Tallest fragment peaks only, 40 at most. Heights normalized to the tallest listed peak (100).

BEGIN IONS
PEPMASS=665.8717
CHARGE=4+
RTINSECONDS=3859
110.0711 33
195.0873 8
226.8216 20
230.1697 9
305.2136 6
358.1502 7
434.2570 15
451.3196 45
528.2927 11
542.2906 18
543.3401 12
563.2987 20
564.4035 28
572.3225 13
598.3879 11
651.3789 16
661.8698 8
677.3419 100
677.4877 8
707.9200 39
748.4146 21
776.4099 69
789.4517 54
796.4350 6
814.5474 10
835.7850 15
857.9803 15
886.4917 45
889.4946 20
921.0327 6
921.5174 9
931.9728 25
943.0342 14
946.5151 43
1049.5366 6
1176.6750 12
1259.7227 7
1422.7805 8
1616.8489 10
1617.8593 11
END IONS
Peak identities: y1 = 451.3196 | y2 = 564.4035 | y3 = 677.4877 | y4 = 814.5474 | y6^2 = 543.3401 | y8^2 = 651.3789 | y9^2 = 707.9200 | y10^2 = 789.4517 | y11^2 = 857.9803 | y11^3 = 572.3225 | y12^2 = 886.4917 | y13^2 = 943.0342 | b1 = 434.2570 | b2 = 563.2987 | b3 = 677.3419 | b4 = 776.4099 | b5 = 889.4946 | b6 = 946.5151 | b7^2 = 542.2906 | a4 = 748.4146 | GH internal = 195.0873 | GHY internal = 358.1502 | immonium H = 110.0711 | whole tag = 305.2136
Candidate peptides:
1. [TMTpro]-EENVIGHYITDRDHIIK[TMTpro] (near certain)
PTMs: a TMTpro tag on the N-terminus and a TMTpro tag on K17; Backbone bonds with an ion: 14 of 16; Observed mass: 2659.458 Da; Order taken from the database: T10-D11, R12-D13

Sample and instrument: The digest was prepared with trypsin. The instrument in this experiment was Orbitrap Fusion Lumos.